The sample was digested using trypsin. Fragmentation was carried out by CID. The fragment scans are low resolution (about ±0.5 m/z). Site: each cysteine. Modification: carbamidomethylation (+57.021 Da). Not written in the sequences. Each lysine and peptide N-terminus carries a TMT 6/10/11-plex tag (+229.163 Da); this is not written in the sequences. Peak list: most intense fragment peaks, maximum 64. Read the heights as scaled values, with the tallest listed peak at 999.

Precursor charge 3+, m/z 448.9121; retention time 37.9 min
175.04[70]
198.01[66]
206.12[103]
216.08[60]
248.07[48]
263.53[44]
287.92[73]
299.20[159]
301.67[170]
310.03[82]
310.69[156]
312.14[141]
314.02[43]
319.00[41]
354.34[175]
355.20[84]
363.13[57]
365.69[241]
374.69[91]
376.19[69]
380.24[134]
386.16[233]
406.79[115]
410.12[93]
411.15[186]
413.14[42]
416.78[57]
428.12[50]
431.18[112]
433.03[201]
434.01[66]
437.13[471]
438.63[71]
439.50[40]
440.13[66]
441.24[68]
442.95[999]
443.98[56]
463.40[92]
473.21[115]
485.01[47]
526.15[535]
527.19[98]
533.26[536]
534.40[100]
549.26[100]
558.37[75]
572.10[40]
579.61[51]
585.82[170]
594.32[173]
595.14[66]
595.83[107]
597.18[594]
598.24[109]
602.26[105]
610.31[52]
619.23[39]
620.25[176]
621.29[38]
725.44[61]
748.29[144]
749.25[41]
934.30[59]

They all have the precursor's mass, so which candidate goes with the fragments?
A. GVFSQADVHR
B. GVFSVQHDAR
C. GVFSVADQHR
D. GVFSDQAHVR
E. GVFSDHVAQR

A
b and y ions matched: 17 for A, 9 for B, 11 for C, 12 for D and 12 for E.

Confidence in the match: 0.99
What each peak is:
175.04: y1
206.12: y3²⁺
263.53: y4²⁺
299.20: y5²⁺
312.14: y2
363.13: y6²⁺
365.69: b5-H2O²⁺
374.69: b5²⁺
386.16: b2
406.79: y7²⁺
410.12: b6²⁺
411.15: y3
442.95: precursor-H2O³⁺
526.15: y4
527.19: y4+i
533.26: b3
534.40: b3+i
585.82: b9²⁺
597.18: y5
598.24: y5+i
602.26: b4-H2O
620.25: b4
621.29: b4+i
748.29: b5
749.25: b5+i
934.30: b7